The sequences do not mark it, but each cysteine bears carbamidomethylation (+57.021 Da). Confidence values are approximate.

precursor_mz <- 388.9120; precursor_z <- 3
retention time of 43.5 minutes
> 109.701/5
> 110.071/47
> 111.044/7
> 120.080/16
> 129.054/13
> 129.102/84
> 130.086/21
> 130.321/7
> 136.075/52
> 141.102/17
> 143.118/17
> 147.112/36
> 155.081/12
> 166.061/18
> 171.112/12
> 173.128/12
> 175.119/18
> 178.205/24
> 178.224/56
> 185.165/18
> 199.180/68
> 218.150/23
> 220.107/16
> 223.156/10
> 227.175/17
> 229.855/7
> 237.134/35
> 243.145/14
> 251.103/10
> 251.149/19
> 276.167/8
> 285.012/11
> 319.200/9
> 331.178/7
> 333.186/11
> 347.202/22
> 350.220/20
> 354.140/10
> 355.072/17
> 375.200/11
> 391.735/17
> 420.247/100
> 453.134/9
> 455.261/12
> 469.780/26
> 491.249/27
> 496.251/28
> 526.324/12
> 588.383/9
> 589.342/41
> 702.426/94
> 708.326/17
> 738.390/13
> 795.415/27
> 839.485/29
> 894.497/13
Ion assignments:
  175.119 y1 +R
  276.167 y2 +T
  347.202 y3 +A
  589.342 y4 +K[+114.0429]
  702.426 y5 +L
  839.485 y6 +H
  420.247 y6++
  469.780 y7++ +V
  526.324 y8++ +L
  227.175 b2 +LL
  199.180 a2
  350.220 int(LVH)
  110.071 imm. H
Likeliest peptide: LLVHLK[+114.0429]ATR
Certainty: 99%
Molecular formula: C52H93N17O13
Theoretical neutral mass: 1163.7139 Da
Bonds covered: 8 of 8
Protein match: Splicing factor 3B subunit 2 (SF3B2, Q13435)
Taxon: Homo sapiens
Observed mass: 1163.714 Da
Stretches of unproven order: none

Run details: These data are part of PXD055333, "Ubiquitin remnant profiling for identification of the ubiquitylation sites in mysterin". Species sampled: Homo sapiens. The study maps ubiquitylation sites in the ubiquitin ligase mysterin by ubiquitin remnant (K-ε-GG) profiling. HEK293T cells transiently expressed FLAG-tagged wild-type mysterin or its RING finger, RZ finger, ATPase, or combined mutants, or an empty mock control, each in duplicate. Sample details: strain: HEK293T; material: cells; genotype: mysterin RZ finger mutant (H4509A) overexpression; extract: K-ε-GG ubiquitin remnant peptide enrichment. Digestion was done with trypsin. Tandem mass spectra were obtained on Orbitrap Fusion Lumos by means of HCD fragmentation.